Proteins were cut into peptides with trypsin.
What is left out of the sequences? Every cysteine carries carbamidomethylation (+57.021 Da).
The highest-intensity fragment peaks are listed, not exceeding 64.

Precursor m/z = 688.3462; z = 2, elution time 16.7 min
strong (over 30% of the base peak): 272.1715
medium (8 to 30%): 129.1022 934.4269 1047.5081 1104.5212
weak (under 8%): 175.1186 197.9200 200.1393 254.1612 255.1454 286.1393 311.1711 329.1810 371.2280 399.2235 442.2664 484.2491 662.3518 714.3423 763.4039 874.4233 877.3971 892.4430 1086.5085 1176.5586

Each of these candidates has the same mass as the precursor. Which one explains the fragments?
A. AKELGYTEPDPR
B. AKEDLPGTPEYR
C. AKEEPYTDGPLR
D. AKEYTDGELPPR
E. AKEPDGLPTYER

Choose A, AKELGYTEPDPR.

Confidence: very strong, 99%
Fragment matches:
- 175.1186: y1
- 200.1393: b2
- 254.1612: y2-18
- 255.1454: y2-17
- 272.1715: y2
- 311.1711: b3-18
- 329.1810: b3
- 371.2280: int(KEL)
- 442.2664: b4
- 484.2491: y4
- 662.3518: b6
- 714.3423: y6
- 763.4039: b7
- 874.4233: b8-18
- 877.3971: y7
- 892.4430: b8
- 934.4269: y8
- 1047.5081: y9
- 1086.5085: b10-18
- 1104.5212: b10
- 1176.5586: y10